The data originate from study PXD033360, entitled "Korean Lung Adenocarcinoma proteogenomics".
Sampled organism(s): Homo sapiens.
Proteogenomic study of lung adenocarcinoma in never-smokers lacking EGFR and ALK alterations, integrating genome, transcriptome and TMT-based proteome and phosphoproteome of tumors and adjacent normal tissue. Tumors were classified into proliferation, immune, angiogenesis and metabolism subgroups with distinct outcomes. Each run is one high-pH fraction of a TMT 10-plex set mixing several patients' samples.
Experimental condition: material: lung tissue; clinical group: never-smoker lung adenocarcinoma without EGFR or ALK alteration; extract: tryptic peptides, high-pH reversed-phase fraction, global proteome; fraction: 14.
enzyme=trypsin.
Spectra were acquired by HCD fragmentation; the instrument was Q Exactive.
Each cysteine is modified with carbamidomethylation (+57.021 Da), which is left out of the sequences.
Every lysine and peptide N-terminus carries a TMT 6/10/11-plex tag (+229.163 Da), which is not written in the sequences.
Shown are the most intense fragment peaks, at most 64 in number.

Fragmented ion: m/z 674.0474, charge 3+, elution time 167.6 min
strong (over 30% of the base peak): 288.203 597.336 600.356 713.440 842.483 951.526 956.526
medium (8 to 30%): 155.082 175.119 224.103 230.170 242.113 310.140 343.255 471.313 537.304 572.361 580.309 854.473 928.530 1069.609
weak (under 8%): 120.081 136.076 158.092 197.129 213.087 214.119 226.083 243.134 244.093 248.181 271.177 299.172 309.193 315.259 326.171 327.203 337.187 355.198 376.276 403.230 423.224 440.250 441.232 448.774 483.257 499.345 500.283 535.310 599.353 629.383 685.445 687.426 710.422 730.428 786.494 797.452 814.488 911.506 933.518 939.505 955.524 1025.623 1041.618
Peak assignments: {"y1 +R": 175.119, "y2 +L": 288.203, "y3 +D": 403.230, "y4 +P": 500.283, "y5 +P": 597.336, "y5 2+": 299.172, "y6 +L": 710.422, "y7 +S": 797.452, "y8 +G": 854.473, "y9 +P": 951.526, "b1 +I": 343.255, "b2 +Q": 471.313, "b3 +E": 600.356, "b4 +L": 713.440, "b5 +E": 842.483, "b6 +N": 956.526, "b7 +L": 1069.609, "y1-NH3": 158.092, "y2-NH3": 271.177, "y4-NH3": 483.257, "y5-NH3": 580.309, "y9-H2O": 933.518, "b6-NH3": 939.505, "a1": 315.259, "a3": 572.361, "a4": 685.445, "a5": 814.488, "a6": 928.530, "a7": 1041.618, "PG internal": 155.082, "PD internal": 213.087, "PGS-H2O internal": 224.103, "EN-H2O internal": 226.083, "PGS internal": 242.113, "EL internal": 243.134, "EN internal": 244.093, "PPD internal": 310.140, "PDL internal": 326.171, "LPGS internal": 355.198, "LPPD internal": 423.224, "cleaved tag": 230.170}
Call: IQELENLPGSLPPDLR
ID confidence: confident, 99%
Alternative assignments: n/a
Mods: only the fixed ones
Calculated mass: 2019.1203 Da
Precursor error: +0.0 ppm
Explained intensity: 88%
Cleavages seen: 15 of 15
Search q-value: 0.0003
Source protein: SWI/SNF-related matrix-associated actin-dependent regulator of chromatin subfamily A member 2 (SMARCA2, P51531)
Residues: 358-373
Organism: Homo sapiens